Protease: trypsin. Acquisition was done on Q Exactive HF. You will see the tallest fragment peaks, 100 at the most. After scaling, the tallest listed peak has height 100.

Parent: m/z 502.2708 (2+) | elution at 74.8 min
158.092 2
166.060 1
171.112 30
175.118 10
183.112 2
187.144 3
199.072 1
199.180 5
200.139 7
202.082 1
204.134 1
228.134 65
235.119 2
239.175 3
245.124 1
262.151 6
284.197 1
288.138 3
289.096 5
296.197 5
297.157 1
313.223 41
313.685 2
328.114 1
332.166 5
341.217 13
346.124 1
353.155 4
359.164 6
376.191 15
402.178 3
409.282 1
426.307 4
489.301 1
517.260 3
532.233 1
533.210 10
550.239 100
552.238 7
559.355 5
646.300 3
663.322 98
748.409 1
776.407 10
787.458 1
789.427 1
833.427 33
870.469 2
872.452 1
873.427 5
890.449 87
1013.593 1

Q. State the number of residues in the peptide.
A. Peptide length = 9 residues.

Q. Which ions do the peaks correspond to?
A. y(1) +R at 175.118, y(2) +S at 262.151, y(3) +N at 376.191, y(4) +C(pam) at 550.239, y(5) +I at 663.322, y(5)²⁺ at 332.166, y(6) +L at 776.407, y(7) +G at 833.427, y(8) +G at 890.449, b(2) +LG at 171.112, b(3) +G at 228.134, b(4) +L at 341.217, y(1)-NH3 at 158.092, y(2)-NH3 at 245.124, y(3)-NH3 at 359.164, y(4)-H2O at 532.233, y(4)-NH3 at 533.210, y(5)-NH3 at 646.300, y(8)-NH3 at 873.427, a(3) at 200.139, a(4) at 313.223, internal NS at 202.082, internal GLI at 284.197, internal IC(pam) at 288.138, internal C(pam)N at 289.096, internal IC(pam)N at 402.178

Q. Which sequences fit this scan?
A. LGGLIC(pam)NSR 0.90